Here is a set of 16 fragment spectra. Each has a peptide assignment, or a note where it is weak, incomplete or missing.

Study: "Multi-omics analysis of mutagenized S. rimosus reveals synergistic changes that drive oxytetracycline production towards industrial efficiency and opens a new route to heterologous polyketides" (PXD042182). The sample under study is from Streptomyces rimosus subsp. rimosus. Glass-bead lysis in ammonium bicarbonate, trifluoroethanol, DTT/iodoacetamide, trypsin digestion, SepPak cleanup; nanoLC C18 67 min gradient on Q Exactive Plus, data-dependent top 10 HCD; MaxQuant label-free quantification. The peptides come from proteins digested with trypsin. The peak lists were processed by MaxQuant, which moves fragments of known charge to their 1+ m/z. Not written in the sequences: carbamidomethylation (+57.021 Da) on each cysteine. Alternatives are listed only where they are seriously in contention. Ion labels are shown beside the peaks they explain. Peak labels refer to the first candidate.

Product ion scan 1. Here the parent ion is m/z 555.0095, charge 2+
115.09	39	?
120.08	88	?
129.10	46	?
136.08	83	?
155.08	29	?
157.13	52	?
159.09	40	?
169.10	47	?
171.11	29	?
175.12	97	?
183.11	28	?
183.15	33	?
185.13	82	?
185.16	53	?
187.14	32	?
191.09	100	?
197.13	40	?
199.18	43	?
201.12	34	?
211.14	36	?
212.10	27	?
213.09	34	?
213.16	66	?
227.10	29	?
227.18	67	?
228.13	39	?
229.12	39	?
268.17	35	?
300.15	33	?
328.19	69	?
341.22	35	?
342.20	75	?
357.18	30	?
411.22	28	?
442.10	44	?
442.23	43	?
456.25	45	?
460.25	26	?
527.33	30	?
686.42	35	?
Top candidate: unassigned

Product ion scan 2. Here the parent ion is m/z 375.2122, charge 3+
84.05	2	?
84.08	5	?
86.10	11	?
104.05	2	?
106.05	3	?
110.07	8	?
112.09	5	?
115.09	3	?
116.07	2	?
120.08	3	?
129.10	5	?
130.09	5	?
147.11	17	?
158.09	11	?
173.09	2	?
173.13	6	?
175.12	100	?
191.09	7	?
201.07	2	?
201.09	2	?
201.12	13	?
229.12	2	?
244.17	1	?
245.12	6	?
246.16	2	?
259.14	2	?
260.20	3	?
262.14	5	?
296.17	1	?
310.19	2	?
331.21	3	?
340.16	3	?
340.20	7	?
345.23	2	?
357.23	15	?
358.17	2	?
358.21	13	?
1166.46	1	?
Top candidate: unknown

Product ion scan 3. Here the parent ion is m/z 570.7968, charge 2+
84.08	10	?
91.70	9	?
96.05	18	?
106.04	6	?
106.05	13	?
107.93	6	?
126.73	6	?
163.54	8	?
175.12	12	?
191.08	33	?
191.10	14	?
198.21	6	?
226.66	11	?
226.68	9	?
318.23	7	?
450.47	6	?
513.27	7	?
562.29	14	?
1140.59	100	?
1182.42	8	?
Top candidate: unknown

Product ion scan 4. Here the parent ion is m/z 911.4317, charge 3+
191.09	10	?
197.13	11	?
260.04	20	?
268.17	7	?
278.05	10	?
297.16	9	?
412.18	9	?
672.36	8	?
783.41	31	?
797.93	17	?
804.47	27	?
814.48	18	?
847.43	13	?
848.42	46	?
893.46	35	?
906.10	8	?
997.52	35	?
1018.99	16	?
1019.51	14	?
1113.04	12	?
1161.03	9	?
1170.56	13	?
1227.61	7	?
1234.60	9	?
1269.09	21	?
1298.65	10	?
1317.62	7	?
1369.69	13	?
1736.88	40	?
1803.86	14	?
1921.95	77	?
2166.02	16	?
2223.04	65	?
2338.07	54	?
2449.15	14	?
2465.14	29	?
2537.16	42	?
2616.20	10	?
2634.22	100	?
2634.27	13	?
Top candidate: unknown

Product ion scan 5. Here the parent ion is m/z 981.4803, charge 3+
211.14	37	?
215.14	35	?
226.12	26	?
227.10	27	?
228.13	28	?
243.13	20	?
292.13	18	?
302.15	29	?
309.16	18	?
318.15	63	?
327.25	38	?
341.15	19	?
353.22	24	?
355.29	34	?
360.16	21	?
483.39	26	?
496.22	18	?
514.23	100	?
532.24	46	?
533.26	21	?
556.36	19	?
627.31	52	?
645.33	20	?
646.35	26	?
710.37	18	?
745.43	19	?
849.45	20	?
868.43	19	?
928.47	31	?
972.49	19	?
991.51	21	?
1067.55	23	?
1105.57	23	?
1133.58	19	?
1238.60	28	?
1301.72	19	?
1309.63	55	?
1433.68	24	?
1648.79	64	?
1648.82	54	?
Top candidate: not identified

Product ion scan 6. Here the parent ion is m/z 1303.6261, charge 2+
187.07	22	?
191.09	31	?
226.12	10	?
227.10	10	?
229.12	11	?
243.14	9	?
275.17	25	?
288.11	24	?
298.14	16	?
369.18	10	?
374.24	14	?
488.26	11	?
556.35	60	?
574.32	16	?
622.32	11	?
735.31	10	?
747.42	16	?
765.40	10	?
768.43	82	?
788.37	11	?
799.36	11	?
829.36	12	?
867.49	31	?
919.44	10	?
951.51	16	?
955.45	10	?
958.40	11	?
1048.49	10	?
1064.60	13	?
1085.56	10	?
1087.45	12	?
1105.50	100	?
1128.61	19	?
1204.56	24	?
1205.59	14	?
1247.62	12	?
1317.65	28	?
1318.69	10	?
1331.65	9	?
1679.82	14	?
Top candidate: no confident match

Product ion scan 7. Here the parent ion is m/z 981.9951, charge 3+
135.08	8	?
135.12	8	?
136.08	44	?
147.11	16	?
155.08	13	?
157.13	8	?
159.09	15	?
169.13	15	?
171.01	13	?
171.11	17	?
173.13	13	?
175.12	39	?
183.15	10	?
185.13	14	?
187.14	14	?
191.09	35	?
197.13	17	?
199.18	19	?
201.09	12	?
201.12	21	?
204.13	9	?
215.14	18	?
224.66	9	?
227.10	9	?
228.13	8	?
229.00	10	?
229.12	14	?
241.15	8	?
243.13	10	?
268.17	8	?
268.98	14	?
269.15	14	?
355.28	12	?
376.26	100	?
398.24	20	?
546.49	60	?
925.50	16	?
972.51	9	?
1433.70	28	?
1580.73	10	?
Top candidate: none found

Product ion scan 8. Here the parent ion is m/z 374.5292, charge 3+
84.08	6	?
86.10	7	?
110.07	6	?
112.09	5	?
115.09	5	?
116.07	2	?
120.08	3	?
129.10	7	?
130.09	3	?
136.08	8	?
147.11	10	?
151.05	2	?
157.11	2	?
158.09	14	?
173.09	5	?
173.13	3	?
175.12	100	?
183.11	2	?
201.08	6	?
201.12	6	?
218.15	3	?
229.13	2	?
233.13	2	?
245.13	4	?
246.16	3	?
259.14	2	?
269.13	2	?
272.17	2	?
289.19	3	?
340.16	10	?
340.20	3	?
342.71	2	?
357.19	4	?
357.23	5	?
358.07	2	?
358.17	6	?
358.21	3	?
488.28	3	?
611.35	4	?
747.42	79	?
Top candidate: unassigned

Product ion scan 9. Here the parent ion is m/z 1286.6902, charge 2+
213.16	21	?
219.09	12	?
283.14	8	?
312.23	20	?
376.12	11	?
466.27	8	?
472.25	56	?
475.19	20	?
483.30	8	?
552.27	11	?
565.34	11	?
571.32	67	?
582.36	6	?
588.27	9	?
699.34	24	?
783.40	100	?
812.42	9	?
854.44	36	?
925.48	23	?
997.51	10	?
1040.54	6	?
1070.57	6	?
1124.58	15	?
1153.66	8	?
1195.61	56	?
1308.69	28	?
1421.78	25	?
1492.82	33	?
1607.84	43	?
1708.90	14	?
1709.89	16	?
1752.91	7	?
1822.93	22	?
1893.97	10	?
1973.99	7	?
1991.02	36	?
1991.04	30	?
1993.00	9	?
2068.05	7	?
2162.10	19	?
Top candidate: not identified

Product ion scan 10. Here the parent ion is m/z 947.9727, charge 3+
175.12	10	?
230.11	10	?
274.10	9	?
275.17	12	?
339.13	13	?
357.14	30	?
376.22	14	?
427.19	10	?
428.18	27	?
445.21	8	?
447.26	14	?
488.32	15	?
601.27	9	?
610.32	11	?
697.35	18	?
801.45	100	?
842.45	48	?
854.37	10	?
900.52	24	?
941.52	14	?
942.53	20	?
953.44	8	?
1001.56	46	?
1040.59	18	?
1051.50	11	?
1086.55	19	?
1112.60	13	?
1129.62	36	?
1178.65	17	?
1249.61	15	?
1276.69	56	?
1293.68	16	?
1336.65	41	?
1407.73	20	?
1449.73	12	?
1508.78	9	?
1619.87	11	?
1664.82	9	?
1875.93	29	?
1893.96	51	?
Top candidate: no peptide assigned

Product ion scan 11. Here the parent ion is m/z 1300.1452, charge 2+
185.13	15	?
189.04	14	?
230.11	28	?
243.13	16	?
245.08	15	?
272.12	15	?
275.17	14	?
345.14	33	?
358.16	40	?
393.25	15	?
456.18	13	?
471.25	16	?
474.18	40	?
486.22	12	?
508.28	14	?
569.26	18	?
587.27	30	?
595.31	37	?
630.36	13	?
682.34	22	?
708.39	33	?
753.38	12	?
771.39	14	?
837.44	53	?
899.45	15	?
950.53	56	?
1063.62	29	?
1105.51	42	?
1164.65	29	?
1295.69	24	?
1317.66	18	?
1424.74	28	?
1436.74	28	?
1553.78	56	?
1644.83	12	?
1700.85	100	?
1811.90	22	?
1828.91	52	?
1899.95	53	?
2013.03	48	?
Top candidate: unknown

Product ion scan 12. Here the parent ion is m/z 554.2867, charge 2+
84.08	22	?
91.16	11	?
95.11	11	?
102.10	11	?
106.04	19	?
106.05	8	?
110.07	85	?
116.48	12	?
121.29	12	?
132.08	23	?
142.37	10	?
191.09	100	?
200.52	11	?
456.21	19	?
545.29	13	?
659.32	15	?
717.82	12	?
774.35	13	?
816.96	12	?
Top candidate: unassigned

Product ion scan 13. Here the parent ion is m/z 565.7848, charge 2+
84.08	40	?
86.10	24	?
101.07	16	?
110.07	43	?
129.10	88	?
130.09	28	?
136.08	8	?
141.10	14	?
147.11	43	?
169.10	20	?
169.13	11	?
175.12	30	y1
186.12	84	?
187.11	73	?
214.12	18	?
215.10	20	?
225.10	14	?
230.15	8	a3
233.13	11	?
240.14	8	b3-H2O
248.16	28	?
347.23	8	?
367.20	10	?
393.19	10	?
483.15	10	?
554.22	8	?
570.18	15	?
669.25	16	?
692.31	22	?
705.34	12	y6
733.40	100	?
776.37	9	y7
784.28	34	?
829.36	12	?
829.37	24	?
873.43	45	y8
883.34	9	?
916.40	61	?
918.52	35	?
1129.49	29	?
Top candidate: GTVPAAACVER (0.85)
Elemental formula: C46H79N15O16S
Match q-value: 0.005
Protein match: Linear gramicidin synthase subunit B (lgrB7, A0ABY3Z138)

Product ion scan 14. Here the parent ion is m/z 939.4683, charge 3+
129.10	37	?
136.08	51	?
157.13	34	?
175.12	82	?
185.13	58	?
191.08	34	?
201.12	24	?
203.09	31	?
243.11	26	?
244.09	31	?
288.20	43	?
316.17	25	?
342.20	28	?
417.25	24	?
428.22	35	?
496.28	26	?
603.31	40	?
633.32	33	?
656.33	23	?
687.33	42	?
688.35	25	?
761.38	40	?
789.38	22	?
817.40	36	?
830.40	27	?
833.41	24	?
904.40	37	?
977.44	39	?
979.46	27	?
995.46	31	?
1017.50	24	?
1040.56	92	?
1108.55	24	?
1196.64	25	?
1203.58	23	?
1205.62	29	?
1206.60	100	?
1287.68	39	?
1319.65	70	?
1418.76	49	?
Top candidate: not identified

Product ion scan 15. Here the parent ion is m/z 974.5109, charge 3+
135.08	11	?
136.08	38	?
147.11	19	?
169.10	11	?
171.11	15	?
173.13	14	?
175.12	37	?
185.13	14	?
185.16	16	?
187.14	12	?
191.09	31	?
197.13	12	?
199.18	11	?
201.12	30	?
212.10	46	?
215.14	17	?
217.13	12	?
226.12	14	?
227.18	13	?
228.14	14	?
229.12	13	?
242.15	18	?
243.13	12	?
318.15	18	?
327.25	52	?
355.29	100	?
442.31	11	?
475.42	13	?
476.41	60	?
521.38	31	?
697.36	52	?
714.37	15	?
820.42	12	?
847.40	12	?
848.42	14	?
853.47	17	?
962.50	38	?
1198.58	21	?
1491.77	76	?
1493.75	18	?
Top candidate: unidentified

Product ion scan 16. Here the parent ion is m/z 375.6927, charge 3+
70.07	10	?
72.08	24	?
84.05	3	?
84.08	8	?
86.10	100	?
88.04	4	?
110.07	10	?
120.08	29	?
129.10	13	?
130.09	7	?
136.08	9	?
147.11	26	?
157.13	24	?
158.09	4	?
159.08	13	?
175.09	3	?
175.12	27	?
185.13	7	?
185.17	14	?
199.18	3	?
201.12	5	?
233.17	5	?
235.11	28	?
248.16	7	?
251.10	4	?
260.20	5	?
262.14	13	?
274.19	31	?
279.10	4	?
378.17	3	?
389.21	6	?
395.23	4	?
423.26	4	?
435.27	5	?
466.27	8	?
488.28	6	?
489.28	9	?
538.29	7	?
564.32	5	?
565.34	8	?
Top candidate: unassigned